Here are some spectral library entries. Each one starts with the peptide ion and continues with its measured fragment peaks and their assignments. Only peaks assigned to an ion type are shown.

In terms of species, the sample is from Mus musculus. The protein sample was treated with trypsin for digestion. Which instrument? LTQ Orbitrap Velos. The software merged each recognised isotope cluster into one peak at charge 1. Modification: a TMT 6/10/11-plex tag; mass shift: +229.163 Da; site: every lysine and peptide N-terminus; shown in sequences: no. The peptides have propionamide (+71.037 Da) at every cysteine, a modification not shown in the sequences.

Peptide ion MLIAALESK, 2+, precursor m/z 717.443
230.171	100	cleaved tag
256.167	4	int. IAA
298.213	3	int. LIA
333.217	26	a1+
361.211	60	b1+
369.252	3	int. LIAA
376.277	14	y1+
446.300	13	a2+
463.309	29	y2+
474.296	63	b2+
559.384	7	a3+
587.380	48	b3+
592.351	21	y3+
658.419	32	b4+
705.434	13	y4+
729.453	28	b5+
776.474	23	y5+
842.537	16	b6+
847.511	39	y6+
960.598	14	y7+
971.584	11	b7+
1058.606	4	b8+
1073.677	11	y8+
Posterior probability: 0.99

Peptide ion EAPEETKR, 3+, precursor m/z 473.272
102.055	3	Imm-E
175.119	5	y1+
230.170	4	cleaved tag
359.211	2	b1+
430.250	5	b2+
494.783	3	y6++
633.426	2	y3+
656.345	4	b4+
762.467	4	y4+
785.392	2	b5+
1059.600	3	y7+
1243.691	3	b7+
1417.807	100	prec+
Posterior probability: 0.99